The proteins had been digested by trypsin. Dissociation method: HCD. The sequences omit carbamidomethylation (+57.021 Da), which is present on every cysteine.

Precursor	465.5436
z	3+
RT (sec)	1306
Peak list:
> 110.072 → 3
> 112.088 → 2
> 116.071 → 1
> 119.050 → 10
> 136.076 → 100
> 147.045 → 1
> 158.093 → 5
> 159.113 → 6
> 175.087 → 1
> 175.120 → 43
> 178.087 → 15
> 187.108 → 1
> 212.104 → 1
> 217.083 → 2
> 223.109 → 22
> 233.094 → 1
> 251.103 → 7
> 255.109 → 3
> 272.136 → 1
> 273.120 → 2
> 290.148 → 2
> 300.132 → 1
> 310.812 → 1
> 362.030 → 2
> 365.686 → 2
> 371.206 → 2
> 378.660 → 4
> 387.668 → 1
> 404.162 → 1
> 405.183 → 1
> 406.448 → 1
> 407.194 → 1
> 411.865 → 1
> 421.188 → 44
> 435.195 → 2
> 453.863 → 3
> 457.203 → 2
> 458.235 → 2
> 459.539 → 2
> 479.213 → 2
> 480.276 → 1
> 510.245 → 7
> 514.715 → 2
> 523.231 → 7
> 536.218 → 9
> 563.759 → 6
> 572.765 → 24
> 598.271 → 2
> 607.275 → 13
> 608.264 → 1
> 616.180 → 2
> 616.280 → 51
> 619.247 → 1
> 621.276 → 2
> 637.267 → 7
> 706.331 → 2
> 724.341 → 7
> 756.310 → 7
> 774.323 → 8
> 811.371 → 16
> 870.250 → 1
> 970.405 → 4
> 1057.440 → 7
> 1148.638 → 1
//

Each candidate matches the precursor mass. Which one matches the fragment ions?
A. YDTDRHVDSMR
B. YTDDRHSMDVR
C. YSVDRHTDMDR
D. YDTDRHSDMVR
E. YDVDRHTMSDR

Answer: C
Counting the matched b and y ions gives 3 for A, 3 for B, 11 for C, 3 for D and 3 for E.

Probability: 0.99
Peak identities: immonium Y at 136.076, y10++ at 616.280, y3 at 421.188, y1 at 175.120, y9++ at 572.765, a2 at 223.109, y10-H2O++ at 607.275, y4 at 536.218, y6 at 774.323, y5 at 637.267, b2 at 251.103, internal-DRHT at 510.245, y8++ at 523.231, y6-H2O at 756.310, internal-SV-CO at 159.113, y9-H2O++ at 563.759, y1-NH3 at 158.093, y6-H2O++ at 378.660, immonium H at 110.072, y7-NH3++ at 457.203, immonium R-NH3 at 112.088, y2-NH3 at 273.120, internal-SVDR at 458.235, precursor-H2O+++ at 459.539, internal-VDR at 371.206, y2 at 290.148, y8-NH3++ at 514.715, b8-NH3++ at 479.213, internal-TD at 217.083, y3-NH3 at 404.162, internal-SV at 187.108, y5-H2O at 619.247, y6++ at 387.668, y2-H2O at 272.136, b2-H2O at 233.094